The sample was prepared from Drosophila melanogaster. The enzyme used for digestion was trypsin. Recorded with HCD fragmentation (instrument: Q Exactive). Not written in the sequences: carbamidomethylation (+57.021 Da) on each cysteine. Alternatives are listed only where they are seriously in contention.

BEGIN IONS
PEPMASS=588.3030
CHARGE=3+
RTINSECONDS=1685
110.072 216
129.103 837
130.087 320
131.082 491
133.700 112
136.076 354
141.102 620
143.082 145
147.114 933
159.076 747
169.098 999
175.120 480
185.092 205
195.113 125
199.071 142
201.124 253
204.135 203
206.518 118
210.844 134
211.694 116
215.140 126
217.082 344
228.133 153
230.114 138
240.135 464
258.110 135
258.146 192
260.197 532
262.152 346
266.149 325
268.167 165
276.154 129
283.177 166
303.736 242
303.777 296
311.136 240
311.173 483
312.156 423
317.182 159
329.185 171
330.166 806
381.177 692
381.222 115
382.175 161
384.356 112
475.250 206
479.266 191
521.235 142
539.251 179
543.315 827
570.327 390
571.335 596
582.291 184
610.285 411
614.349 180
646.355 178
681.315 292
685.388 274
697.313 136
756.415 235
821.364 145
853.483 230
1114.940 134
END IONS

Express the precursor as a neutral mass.
Multiplying (m/z − 1.00728) by 3 gives a neutral mass of 1761.887 Da.

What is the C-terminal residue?
Lysine (K)

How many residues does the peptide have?
20 residues.

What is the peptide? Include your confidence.
SAAPPADSAAAPAAAPAVEK
Confidence: near certain, 99%

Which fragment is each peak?
y(1)-H2O: 129.10
y(1)-NH3: 130.09
a(2): 131.08
y(1): 147.11
b(2): 159.08
b(3): 230.11
int AAP: 240.14
y(2)-H2O: 258.15
int APP: 266.15
int PAV: 268.17
y(2): 276.15
int AAAP: 311.17
int PPAD: 381.18
y(5): 543.32
parent-H2O+++: 582.29
b(7): 610.29
y(6): 614.35
y(7): 685.39
b(8): 697.31
y(8): 756.42
b(10)-H2O: 821.36
y(9): 853.48

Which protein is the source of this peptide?
Failed axon connections (fax, Q95RI5), residues 28 to 47.

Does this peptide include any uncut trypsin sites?
The peptide contains none.